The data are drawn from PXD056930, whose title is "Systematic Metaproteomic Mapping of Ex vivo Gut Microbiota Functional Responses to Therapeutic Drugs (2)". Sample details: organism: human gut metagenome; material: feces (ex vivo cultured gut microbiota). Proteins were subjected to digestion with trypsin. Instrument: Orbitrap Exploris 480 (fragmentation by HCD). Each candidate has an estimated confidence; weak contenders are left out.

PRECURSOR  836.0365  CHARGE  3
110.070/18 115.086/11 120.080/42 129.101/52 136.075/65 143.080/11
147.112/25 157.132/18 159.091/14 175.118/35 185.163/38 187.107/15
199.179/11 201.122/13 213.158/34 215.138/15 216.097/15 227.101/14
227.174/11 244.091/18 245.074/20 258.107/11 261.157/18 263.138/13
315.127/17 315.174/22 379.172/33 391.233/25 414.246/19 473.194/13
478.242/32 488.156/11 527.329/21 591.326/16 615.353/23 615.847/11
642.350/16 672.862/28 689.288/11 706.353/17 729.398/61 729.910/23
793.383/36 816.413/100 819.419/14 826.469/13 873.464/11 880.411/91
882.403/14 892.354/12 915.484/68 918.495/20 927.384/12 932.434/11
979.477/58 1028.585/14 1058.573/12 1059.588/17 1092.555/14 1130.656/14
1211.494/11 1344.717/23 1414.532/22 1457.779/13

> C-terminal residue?
R = arginine.

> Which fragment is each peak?
* 175.118 = y1
* 379.172 = y3
* 478.242 = y4
* 591.326 = y5
* 706.353 = y6
* 793.383 = y7
* 880.411 = y8
* 979.477 = y9
* 1092.555 = y10
* 143.080 = b2
* 473.194 = b5
* 927.384 = b9
* 1414.532 = b13
* 315.174 = y3-CH4SO
* 414.246 = y4-CH4SO
* 527.329 = y5-CH4SO
* 642.350 = y6-CH4SO
* 816.413 = y8-CH4SO
* 915.484 = y9-CH4SO
* 689.288 = b7-H2O
* 115.086 = a2
* 488.156 = internal-NEDE
* 120.080 = Imm-F
* 136.075 = Imm-Y

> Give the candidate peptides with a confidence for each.
AASNESFGYNEDEIVSSDIVGM[+15.9949]R
Certainty: high, 99%

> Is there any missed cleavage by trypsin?
It has none.